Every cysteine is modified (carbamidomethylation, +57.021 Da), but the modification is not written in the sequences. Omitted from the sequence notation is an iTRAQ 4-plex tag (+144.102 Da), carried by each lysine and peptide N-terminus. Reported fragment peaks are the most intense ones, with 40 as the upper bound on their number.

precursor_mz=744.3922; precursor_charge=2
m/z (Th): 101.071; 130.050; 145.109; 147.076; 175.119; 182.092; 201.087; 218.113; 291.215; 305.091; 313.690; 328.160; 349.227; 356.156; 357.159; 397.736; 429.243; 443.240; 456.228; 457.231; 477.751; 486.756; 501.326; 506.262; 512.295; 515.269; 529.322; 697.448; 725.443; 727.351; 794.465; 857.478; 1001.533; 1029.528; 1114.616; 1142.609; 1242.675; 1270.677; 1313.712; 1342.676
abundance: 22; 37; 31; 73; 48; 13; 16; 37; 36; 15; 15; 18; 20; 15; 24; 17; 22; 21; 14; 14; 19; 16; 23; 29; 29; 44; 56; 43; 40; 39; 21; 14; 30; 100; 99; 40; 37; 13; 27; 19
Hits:
- RVEPVCSGLQAQ: firm, 99%
Mods: only the fixed ones | Formula: C59[13C]3H106N19[15N]O20S | Monoisotopic mass: 1486.7684 Da | Mass error: +1.0 ppm | Explained intensity: 73% | Bonds covered: 8 of 11 | Protein match: MICOS complex subunit Mic25 (Chchd6, Q91VN4) | Residues: 230-241 | Observed mass: 1486.770 Da | Cleavage: one end was not made by the enzyme
Peaks accounted for:
| m/z | ion |
|---|---|
| 101.07 | imm Q |
| 130.05 | y1-NH3 |
| 145.11 | intact tag |
| 147.08 | y1 |
| 201.09 | y2-NH3 |
| 218.11 | y2 |
| 305.09 | int(CSG) |
| 328.16 | y3-H2O |
| 357.16 | int(PVC) |
| 443.24 | b6++ |
| 477.75 | b7-H2O++ |
| 486.76 | b7++ |
| 501.33 | a3 |
| 506.26 | b8-H2O++ |
| 512.30 | b3-NH3 |
| 515.27 | b8++ |
| 529.32 | b3 |
| 697.45 | a5 |
| 725.44 | b5 |
| 1001.53 | a8 |
| 1029.53 | b8 |
| 1114.62 | a9 |
| 1142.61 | b9 |
| 1242.68 | a10 |
| 1270.68 | b10 |

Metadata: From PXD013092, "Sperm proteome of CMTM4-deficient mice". The sample comes from Mus musculus. The sample: material: sperm; itraq mix: Cmtm4 knockout and wild type. The proteins were cleaved with trypsin. Instrument | Q Exactive.